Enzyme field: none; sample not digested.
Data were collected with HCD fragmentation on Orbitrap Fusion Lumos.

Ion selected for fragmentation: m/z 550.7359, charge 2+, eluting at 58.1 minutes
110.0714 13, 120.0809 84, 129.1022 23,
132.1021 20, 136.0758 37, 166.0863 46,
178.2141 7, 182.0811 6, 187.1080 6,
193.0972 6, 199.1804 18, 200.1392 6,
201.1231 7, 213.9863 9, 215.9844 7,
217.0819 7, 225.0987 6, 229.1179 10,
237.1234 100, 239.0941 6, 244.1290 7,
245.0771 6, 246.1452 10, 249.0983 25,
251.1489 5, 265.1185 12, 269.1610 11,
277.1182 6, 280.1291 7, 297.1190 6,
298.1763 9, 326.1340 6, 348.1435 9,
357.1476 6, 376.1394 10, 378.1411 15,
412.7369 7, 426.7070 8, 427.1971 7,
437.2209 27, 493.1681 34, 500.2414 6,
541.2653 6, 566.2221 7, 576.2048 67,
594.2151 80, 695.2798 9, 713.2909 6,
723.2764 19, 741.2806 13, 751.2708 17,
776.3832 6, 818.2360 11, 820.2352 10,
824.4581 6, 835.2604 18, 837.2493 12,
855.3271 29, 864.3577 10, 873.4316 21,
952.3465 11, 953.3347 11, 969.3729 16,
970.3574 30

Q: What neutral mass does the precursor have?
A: The calculation (m/z − 1.00728) × 2 returns 1099.457 Da.

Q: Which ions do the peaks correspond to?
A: 110.07 (imm H); 120.08 (imm F); 132.10 (y1); 217.08 (int(DT)); 229.12 (y2-NH3); 245.08 (int(ED)); 246.15 (y2); 249.10 (b2); 378.14 (b3); 493.17 (b4); 566.22 (a5); 576.20 (b5-H2O); 594.22 (b5); 713.29 (a6); 723.28 (b6-H2O); 741.28 (b6); 855.33 (b7); 952.35 (b8-NH3); 969.37 (b8)

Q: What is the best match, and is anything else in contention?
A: (pyro)-QHEDTFNNL
Probability correct: 99%

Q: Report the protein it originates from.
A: Acetyl-coenzyme A thioesterase (ACOT12, Q8WYK0), residues 149 to 157.

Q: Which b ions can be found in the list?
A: b2, b3, b4, b5, b6, b7 and b8.